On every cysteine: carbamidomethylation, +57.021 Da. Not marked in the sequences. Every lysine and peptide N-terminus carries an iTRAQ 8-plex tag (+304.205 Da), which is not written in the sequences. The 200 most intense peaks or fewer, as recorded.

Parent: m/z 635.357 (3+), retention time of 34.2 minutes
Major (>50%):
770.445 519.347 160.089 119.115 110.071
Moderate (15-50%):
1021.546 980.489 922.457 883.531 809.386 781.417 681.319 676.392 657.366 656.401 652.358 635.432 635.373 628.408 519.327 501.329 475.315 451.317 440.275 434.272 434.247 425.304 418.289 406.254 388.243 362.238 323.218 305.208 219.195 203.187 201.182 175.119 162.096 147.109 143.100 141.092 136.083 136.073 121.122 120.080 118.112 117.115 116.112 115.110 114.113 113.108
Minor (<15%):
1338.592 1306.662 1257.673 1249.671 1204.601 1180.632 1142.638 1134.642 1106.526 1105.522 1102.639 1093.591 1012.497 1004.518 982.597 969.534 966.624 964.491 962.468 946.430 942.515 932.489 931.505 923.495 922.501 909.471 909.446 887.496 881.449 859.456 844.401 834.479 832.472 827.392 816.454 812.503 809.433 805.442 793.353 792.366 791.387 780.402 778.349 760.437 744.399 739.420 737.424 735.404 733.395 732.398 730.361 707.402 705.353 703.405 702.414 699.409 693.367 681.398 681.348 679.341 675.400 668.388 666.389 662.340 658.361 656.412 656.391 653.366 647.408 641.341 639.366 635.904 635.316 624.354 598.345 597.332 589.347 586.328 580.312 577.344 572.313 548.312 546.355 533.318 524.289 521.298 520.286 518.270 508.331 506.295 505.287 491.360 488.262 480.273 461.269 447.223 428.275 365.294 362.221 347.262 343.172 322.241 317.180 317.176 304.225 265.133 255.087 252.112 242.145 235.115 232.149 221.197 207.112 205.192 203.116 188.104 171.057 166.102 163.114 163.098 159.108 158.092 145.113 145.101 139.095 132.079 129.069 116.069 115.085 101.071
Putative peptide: TLHNLVIQYASQGR [firm, 99%]
Modifications: only the fixed ones; Formula: C77[13C]7H138N25[15N]O24; Calculated mass: 1903.0582 Da; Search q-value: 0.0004
Identified fragments: y(1) (175.119) | y(4) (447.223) | y(5) (518.270) | y(6) (681.319) | y(7) (809.386) | y(8) (922.457) | y(9) (1021.546) | y(10) (1134.642) | y(12)²⁺ (693.367) | b(1) (406.254) | b(2) (519.347) | b(3) (656.401) | b(4) (770.445) | b(5) (883.531) | b(6) (982.597) | y(1)-NH3 (158.092) | y(3)-NH3 (343.172) | y(7)-H2O (791.387) | y(7)-NH3 (792.366) | y(9)-NH3 (1004.518) | b(2)-H2O (501.329) | a(3) (628.408) | imm. Q (101.071) | imm. H (110.071) | imm. Y (136.073) | tag reporter (113.108) | tag reporter (114.113) | tag reporter (115.110) | tag reporter (116.112) | tag reporter (117.115) | tag reporter (118.112) | tag reporter (119.115) | tag reporter (121.122)

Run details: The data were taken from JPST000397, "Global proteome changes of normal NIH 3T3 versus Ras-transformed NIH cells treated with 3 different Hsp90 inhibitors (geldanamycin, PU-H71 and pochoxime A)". Organism: Mus musculus. Sample conditions: material: cultured fibroblast cells; time: 24 h treatment; medium: DMEM with 10% fetal bovine serum; mixed in run: normal NIH-3T3 and Ras-transformed NIH-3T3 cells treated with vehicle (DMSO), geldanamycin, PU-H71 or pochoxime A. Proteolytic enzyme: trypsin. Spectra were acquired on TripleTOF 5600.